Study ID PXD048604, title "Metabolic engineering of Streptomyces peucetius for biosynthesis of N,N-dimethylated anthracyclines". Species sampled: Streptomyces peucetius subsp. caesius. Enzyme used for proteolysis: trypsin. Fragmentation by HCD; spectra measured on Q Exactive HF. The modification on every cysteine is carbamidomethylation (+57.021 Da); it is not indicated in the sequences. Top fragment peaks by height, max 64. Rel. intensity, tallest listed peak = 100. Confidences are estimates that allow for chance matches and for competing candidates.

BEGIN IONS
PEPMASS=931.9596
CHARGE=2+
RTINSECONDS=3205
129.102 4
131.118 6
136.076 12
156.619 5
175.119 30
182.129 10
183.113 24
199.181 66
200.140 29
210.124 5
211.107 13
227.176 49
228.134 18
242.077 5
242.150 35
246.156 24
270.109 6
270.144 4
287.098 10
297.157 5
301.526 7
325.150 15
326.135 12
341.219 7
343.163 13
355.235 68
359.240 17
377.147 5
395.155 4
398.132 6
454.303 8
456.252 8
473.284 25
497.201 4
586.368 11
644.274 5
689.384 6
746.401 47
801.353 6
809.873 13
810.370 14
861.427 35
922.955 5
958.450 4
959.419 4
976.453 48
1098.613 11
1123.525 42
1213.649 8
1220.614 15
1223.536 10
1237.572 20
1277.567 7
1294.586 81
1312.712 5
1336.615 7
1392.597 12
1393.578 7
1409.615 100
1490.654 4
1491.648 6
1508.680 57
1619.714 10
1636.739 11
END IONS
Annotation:
175.119  y1
199.181  a2
200.140  int. QV-CO
227.176  b2
228.134  int. QV
242.150  int. LQ
246.156  y2
287.098  int. DGN
341.219  int. LQV
343.163  int. QVD
355.235  b3
359.240  y3
377.147  int. NFD
454.303  b4
473.284  y4
586.368  y5
746.401  y6
809.873  y14-H2O^2
810.370  y14-H2O^2 M+1
861.427  y7
922.955  prec-H2O^2
958.450  y8-H2O
959.419  y8-NH3
976.453  y8
1123.525  y9
1237.572  y10
1294.586  y11
1392.597  y12-NH3
1409.615  y12
1491.648  y13-NH3
1508.680  y13
1619.714  y14-NH3
1636.739  y14
Proposed peptide: ILQVDGNFDDCLNLAR [confident]
PTMs: only the fixed ones; Chemical formula: C79H127N23O27S; Calculated monoisotopic mass: 1861.8992 Da; Bonds covered: 14 of 15; Protein: Threonine synthase (thrC, A0ABY6IEM2); Protein's organism: Streptomyces peucetius; Precursor neutral mass: 1861.905 Da; Order not fixed by the main ion series: none